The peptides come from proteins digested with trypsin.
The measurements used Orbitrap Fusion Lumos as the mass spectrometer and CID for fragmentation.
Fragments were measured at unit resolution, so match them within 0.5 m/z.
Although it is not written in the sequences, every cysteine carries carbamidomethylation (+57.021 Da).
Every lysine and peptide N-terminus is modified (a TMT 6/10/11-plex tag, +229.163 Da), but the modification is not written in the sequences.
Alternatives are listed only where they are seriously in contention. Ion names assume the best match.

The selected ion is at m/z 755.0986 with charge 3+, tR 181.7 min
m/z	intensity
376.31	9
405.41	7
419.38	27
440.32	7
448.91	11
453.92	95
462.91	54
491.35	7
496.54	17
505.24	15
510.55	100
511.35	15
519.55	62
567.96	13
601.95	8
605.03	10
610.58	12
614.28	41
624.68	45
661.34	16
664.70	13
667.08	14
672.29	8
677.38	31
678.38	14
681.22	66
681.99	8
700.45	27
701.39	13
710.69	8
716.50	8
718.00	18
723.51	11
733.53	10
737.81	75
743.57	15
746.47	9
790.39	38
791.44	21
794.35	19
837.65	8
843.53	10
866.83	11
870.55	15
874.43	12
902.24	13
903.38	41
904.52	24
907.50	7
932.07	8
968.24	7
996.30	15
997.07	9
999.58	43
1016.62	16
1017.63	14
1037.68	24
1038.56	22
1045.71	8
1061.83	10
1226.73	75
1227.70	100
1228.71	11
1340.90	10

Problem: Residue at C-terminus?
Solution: Arginine, i.e. R.

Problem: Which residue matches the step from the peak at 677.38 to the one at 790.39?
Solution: That is a gap of 113.01, so it matches leucine or isoleucine (L/I) (residue mass 113.08).

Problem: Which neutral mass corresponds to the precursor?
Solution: That works out to 2262.274 Da: (m/z − 1.00728) × 3.

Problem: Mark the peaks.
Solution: 677.38 y5, 790.39 y6 +I, 1016.62 y8 +LL, 1226.73 y10 +PL, 614.28 y10 2+, 700.45 b4, 419.38 b5 2+ +H, 462.91 b6 2+ +S, 1037.68 b7 +L, 519.55 b7 2+, 567.96 b8 2+ +P, 624.68 b9 2+ +L, 681.22 b10 2+ +L, 737.81 b11 2+ +L, 794.35 b12 2+ +I, 605.03 y10-H2O 2+, 907.50 b6-NH3, 837.65 b5 or y14-H2O 2+, 903.38 y7 or y15 2+, 678.38 y5 M+1, 701.39 b4 M+1, 791.44 y6 M+1

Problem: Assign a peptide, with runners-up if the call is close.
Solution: {"TQLQHSLPLLLICDNLR": "99%"}

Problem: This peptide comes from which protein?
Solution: rRNA methyltransferase 3, mitochondrial (MRM3, Q9HC36), residues 202 to 218.

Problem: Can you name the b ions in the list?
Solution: b4, b5, b6, b7, b8, b9, b10, b11 and b12.

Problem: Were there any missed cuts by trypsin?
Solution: The peptide contains none.